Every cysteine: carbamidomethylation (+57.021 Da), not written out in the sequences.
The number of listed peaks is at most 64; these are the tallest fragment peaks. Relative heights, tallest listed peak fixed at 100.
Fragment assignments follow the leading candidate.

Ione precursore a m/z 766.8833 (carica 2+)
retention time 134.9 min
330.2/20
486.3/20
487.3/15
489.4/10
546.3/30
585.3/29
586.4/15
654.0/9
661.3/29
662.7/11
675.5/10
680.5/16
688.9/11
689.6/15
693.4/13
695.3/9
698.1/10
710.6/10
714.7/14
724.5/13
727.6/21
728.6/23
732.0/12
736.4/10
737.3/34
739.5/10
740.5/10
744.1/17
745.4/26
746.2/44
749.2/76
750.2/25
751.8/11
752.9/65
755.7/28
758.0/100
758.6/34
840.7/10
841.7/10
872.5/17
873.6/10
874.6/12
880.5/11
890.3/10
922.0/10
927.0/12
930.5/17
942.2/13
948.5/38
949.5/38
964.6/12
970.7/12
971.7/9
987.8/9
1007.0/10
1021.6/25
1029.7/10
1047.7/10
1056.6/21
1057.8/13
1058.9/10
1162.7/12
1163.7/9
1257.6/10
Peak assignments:
mz,ion
486.3,b4
546.3,y6
585.3,b5
586.4,b5 13C
661.3,y7
688.9,y13++
758.0,prec-H2O++
872.5,b7
873.6,b7 13C
948.5,y9
1257.6,y12-H2O
Suggested sequence: (carb)-LTLDVWTDGSTGPK - 85%
Modified residues: carbamylation on the N-terminus
Molecular formula: C67H105N17O24
Theoretical neutral mass: 1531.7518 Da
Share of listed intensity explained: 25%
Cleavages seen: 5 of 13
Organism: Bacillus subtilis
Measured neutral mass: 1531.752 Da

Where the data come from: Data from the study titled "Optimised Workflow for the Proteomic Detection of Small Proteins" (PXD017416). The sample material stems from Bacillus subtilis subsp. subtilis str. 168. The sample: strain: 168 trp+; material: cells; extract: Lys-C digest; method: LTQ Orbitrap Elite, CID. Fragmentation mode: CID. MS2 resolution: low (0.5 m/z tolerance).